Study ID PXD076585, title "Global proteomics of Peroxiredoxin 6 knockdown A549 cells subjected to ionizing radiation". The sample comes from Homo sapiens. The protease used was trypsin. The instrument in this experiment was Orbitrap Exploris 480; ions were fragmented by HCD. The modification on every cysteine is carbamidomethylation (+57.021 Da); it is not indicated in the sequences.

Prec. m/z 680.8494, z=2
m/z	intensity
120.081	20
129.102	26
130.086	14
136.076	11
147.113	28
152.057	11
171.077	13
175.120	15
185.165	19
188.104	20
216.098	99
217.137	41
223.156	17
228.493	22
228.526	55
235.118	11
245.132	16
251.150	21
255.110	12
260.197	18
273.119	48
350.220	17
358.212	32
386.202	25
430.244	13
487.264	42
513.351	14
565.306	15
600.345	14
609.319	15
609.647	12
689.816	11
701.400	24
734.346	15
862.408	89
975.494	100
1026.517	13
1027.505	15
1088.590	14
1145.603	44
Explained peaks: none made
Plausible peptides: none found